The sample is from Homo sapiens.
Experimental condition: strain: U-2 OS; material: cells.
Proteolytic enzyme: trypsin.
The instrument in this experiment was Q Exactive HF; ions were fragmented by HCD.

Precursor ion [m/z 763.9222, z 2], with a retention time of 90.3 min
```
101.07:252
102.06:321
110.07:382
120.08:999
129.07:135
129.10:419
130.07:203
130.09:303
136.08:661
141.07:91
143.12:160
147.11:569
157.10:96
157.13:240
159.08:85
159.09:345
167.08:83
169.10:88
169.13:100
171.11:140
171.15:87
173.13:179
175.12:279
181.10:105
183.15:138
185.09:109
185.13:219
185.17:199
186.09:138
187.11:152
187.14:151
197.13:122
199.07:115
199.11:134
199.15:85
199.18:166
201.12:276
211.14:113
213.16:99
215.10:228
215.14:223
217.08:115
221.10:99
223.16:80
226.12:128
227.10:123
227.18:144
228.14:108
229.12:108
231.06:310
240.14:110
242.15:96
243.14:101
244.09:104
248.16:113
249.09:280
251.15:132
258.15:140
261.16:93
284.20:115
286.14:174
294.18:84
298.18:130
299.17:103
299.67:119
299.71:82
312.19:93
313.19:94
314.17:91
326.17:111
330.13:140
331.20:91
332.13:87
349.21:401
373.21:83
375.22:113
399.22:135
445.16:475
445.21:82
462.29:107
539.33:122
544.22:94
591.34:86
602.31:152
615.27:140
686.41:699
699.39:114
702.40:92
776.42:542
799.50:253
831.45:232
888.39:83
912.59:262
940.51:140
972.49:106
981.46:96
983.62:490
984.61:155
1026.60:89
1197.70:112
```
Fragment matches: y6 = 686.41; y1 = 147.11; y9 = 983.62; b4 = 445.16; y1-H2O = 129.10; E immonium = 102.06; b2 = 231.06; y1-NH3 = 130.09; y8 = 912.59; y7 = 799.50; int(DVA) = 286.14; b3 = 330.13; b6 = 615.27; y2-H2O = 258.15; int(DVAL) = 399.22; int(VAL) = 284.20; y3 = 375.22; y11 = 1197.70; b5 = 544.22; int(LPT) = 312.19; int(VDV) = 314.17; int(LPT-H2O) = 294.18
Likeliest peptide: DDVDVALLPTIVEK (confidence 99%)
Elemental formula: C68H115N15O24
Cleavages seen: 9 of 13
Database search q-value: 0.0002
Source protein: PAX3- and PAX7-binding protein 1 (PAXBP1, Q9Y5B6)
Position in protein: 669-682
Measured neutral mass: 1525.830 Da
Order not shown by the fragments: P9-I11, V12-E13